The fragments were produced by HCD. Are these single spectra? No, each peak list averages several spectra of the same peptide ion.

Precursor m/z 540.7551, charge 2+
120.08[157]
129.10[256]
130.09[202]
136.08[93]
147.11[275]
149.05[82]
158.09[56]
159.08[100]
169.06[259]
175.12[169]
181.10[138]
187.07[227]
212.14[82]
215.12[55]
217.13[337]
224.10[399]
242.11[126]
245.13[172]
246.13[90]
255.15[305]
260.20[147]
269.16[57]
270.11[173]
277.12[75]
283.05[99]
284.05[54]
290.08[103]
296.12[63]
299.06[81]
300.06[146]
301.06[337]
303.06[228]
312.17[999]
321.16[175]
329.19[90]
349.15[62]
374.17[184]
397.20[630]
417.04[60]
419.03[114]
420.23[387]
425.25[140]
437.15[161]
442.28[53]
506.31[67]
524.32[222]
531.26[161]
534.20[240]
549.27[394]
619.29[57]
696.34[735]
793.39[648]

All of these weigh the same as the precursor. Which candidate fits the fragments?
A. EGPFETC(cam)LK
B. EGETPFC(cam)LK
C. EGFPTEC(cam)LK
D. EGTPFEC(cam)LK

Which one? D, EGTPFEC(cam)LK. b and y ions with a match: 4 for A, 4 for B, 5 for C and 8 for D.

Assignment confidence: confident
Peaks accounted for: immonium F 120.08 | y1-18 129.10 | y1-17 130.09 | y1 147.11 | a2 159.08 | b2-18 169.06 | b2 187.07 | int PF-28 217.13 | int PF 245.13 | y2 260.20 | b3-18 270.11 | int FE 277.12 | int EC(cam) 290.08 | int PFE 374.17 | y6^2 397.20 | y3 420.23 | int FEC(cam) 437.15 | y4-18 531.26 | int PFEC(cam) 534.20 | y4 549.27 | y5 696.34 | y6 793.39